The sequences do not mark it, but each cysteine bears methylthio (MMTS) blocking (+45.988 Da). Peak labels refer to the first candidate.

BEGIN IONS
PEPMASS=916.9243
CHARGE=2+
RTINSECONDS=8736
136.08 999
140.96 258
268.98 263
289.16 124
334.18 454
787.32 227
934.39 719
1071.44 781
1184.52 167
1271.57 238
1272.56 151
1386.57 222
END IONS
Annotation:
787.32,y6
934.39,y7
1071.44,y8
1184.52,y9
1271.57,y10
1386.57,y11
334.18,b3
136.08,imm Y
Sequences that fit:
#1 GLYLDSLHFSNVYCR (near certain)
Modifications: only the fixed ones
Elemental formula: C82H121N21O23S2
Theoretical neutral mass: 1831.8386 Da
Share of listed intensity explained: 83%
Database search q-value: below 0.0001
Neutral mass: 1831.834 Da

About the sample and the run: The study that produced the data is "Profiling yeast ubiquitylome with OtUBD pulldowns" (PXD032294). The sample under study is from Saccharomyces cerevisiae. Sample conditions: material: whole cell lysate, affinity pulldown eluate; medium: YPD; time: mid-exponential phase. Protein digestion was performed with trypsin. Acquired on Q Exactive.